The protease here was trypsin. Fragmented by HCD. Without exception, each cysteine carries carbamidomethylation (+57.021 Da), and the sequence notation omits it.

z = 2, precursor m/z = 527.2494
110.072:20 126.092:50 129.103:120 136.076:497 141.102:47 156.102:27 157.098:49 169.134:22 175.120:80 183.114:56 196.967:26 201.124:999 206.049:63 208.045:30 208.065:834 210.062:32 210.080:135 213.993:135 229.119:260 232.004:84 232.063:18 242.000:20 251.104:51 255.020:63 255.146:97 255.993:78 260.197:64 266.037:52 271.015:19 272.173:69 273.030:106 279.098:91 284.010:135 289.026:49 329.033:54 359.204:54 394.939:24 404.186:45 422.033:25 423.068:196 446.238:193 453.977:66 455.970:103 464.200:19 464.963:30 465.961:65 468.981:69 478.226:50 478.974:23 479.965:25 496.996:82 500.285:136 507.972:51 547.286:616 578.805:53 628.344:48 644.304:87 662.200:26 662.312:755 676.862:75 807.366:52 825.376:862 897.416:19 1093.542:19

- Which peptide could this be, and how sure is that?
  {"DLYN[Deamidated]TSSPR": "confident, 99%"}

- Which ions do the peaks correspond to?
  175.120 = y1; 272.173 = y2; 359.204 = y3; 446.238 = y4; 547.286 = y5; 662.312 = y6; 825.376 = y7; 229.119 = b2; 255.146 = y2-NH3; 644.304 = y6-H2O; 807.366 = y7-H2O; 404.186 = y7-H2O 2+; 201.124 = a2; 251.104 = int(YN[Deamidated]-CO); 279.098 = int(YN[Deamidated]); 136.076 = Y immonium

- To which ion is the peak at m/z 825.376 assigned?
  m/z 825.376 is y7: the last 7 residues (YNTSSPR), charge 1+.

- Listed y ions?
  y1, y2, y3, y4, y5, y6 and y7.

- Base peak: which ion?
  Ion: a2. m/z: 201.124. Corresponds to the first 2 residues (DL), charge 1+, minus CO.

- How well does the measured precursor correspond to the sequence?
  m/z calculated: 527.2460. Resulting error: +6.4 ppm.